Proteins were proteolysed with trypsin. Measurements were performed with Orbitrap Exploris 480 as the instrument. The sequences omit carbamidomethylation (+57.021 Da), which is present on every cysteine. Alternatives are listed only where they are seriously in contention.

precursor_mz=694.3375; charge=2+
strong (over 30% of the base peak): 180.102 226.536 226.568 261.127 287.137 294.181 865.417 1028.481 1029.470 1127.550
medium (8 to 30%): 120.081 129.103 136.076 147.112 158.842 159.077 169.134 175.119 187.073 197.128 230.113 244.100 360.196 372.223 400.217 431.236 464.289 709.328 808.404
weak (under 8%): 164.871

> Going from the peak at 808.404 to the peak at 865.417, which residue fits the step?
A residue mass of 57.021, that of glycine (G), matches the observed gap of 57.013.

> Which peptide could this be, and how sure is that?
LM[Oxidation]VYGVYDNAAR
Estimated confidence: very strong, 99%

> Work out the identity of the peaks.
Y immonium 136.076
y1 175.119
b2-CH4SO 197.128
b2 261.127
b3 360.196
y4 431.236
y6 709.328
y7 808.404
y8 865.417
y9 1028.481
y10 1127.550